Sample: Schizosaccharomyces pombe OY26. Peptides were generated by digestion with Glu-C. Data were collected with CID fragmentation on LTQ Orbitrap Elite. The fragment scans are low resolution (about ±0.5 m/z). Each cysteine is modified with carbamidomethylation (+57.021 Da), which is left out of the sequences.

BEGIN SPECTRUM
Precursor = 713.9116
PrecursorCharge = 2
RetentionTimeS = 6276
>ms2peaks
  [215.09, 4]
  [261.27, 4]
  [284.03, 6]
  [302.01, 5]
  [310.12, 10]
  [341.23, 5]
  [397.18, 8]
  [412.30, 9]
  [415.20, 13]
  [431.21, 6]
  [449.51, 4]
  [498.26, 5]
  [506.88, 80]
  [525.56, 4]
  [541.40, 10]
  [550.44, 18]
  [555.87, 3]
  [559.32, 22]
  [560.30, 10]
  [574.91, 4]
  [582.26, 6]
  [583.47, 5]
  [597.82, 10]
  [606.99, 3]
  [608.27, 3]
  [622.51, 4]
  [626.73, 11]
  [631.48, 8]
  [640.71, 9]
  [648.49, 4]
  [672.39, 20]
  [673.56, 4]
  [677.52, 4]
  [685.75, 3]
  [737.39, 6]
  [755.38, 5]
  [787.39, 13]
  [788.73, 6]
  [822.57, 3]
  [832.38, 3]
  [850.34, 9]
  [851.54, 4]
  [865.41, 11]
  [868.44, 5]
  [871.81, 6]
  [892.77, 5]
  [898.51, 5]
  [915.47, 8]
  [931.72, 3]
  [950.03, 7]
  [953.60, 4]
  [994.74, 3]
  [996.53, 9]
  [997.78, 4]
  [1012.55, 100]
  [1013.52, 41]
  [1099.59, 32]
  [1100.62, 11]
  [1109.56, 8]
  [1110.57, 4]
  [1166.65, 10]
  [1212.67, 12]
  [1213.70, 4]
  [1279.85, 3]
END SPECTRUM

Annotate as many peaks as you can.
431.21 y4, 559.32 y5, 672.39 y6, 787.39 y7, 915.47 y8, 1012.55 y9, 506.88 y9++, 1099.59 y10, 550.44 y10++, 1212.67 y11, 606.99 y11++, 215.09 b2, 415.20 b4, 755.38 b7, 868.44 b8, 996.53 b9, 1109.56 b10, 1166.65 b11, 1279.85 b12, 898.51 y8-NH3, 597.82 y11-H2O++, 310.12 b3-H2O, 397.18 b4-H2O, 737.39 b7-H2O, 850.34 b8-H2O, 631.48 b12-H2O++, 541.40 y5-H2O or y10-H2O++, 560.30 y5 iso1, 673.56 y6 iso1, 1013.52 y9 iso1, 1100.62 y10 iso1, 1110.57 b10 iso1, 1213.70 y11 iso1

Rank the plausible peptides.
LTLSPQDLKLGLE
Reliability: 99%

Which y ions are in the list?
y4, y5, y6, y7, y8, y9, y10 and y11.

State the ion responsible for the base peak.
m/z 1012.55 corresponds to y9, i.e. the last 9 residues (PQDLKLGLE), charge 1+.

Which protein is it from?
Tyrosine--tRNA ligase, cytoplasmic (tys1, O14055), residues 306 to 318.

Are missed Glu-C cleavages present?
Zero missed sites.